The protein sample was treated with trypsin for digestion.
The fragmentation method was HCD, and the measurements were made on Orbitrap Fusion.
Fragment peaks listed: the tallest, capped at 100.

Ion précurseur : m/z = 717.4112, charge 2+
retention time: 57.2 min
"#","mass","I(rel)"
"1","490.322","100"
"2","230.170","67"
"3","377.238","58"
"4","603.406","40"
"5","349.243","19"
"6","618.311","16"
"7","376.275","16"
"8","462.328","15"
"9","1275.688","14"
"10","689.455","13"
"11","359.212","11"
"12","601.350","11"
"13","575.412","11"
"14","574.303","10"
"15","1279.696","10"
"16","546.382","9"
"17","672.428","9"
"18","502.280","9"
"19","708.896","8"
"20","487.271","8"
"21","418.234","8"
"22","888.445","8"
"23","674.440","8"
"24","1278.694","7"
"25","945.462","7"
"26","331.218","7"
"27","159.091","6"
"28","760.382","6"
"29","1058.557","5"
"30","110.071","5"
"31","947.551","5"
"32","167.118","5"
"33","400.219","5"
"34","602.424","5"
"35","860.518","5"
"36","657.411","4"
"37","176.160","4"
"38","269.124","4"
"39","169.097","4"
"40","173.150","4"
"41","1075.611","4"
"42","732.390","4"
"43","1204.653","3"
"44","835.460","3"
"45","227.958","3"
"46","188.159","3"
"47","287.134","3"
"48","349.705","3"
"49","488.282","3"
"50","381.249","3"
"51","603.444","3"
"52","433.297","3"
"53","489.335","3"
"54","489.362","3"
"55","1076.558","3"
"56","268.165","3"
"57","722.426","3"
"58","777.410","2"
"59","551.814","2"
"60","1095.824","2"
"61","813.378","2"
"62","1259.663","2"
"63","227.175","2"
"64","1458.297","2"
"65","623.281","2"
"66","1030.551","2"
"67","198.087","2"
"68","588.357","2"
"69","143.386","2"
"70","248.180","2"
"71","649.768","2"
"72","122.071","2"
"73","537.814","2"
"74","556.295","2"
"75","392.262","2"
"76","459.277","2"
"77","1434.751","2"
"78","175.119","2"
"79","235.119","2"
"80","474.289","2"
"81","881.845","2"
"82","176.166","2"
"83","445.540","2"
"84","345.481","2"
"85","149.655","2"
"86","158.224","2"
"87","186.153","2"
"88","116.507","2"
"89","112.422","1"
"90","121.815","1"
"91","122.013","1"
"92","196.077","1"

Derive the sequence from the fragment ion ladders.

For precursor m/z 717.4112 and charge 2+: neutral mass 1432.808 Da.

From the C-terminus, the y series, with water plus one proton (19.018) as its origin:
y1 376.275: +357.257 = K(+229.16)
y2 489.362: +113.087 = L/I
y3 546.382: +57.020 = G
y4 674.440: +128.058 = Q
y5 860.518: +186.078 = W
y6 947.551: +87.033 = S
y7 1075.611: +128.060 = Q
How far from the last y ion to MH+? 358.20 = E with the terminal +229.16

b-ion series, N-terminus onward, starting at 1.007 (a proton):
b1 359.212: +358.205 = E with the terminal +229.16
b2 487.271: +128.059 = Q
b3 574.303: +87.032 = S
b4 760.382: +186.079 = W
b5 888.445: +128.063 = Q
b6 945.462: +57.017 = G
b7 1058.557: +113.095 = L/I
Beyond the last b ion, up to the whole peptide (MH+, less water): 357.25 = K(+229.16)

Assigned peptide (+229.16)-EQSWQGLK(+229.16), theoretical mass 1432.808 Da. The masses do not tell L from I, so that choice is not read from the ladders.

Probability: 99%
What each peak is:
159.091,imm. W
230.170,whole tag
331.218,a1
359.212,b1
376.275,y1
459.277,a2
487.271,b2
489.362,y2
546.382,y3
556.295,b3-18
574.303,b3
657.411,y4-17
674.440,y4
708.896,parent-17^2
732.390,a4
760.382,b4
860.518,y5
888.445,b5
945.462,b6
947.551,y6
1030.551,a7
1058.557,b7
1075.611,y7